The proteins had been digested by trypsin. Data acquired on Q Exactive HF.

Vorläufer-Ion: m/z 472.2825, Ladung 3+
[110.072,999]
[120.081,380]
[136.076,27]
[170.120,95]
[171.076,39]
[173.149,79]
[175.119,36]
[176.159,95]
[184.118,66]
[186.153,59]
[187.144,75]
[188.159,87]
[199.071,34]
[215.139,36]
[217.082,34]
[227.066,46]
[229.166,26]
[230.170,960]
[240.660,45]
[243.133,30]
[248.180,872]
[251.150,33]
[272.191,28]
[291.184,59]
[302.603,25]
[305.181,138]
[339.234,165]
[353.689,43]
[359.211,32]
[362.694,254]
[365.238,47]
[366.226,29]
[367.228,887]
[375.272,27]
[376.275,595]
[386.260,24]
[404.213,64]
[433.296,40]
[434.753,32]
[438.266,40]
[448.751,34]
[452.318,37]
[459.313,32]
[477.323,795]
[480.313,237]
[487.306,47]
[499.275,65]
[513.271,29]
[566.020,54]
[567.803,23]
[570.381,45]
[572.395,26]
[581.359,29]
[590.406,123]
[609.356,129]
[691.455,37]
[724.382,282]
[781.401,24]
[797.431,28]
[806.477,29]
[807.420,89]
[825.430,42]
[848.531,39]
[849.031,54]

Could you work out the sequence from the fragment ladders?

The 3+ precursor at m/z 472.2825 corresponds to a neutral mass of 1413.826 Da.

y ions, from the C-terminus, starting at water plus a proton (19.018):
y1 376.275: +357.257 = K(+229.16)
y2 477.323: +101.048 = T
y3 590.406: +113.083 = L/I
y4 691.455: +101.049 = T
y5 806.477: +115.022 = D
Remaining mass between the last y ion and MH+: 608.36 = an unresolved gap

b ladder from the N-terminus, baseline proton = 1.007:
b1 367.228: +366.221 = H with the terminal +229.16
b2 480.313: +113.085 = L/I
b3 609.356: +129.043 = E
b4 724.382: +115.026 = D
b5 825.430: +101.048 = T
Remaining mass between the last b ion and MH+ - H2O: 571.39 = an unresolved gap

The peptide comes out as [TMT6plex]-HLEDTLTK[TMT6plex], calculated mass 1413.823 Da. Note that the steps do not separate L from I.

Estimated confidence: 0.99
Annotated peaks: immonium H at 110.072, b1^2+ at 184.118, int. TL-28 at 187.144, int. DT-18 at 199.071, int. TL at 215.139, int. DT at 217.082, tag ion at 230.170, b2^2+ at 240.660, int. LE at 243.133, b3^2+ at 305.181, a1 at 339.234, b4-18^2+ at 353.689, b4^2+ at 362.694, b1 at 367.228, y1 at 376.275, b5-18^2+ at 404.213, a2 at 452.318, y2-18 at 459.313, y2 at 477.323, b2 at 480.313, y3-18 at 572.395, a3 at 581.359, y3 at 590.406, b3 at 609.356, y4 at 691.455, b4 at 724.382, a5 at 797.431, y5 at 806.477, b5-18 at 807.420, b5 at 825.430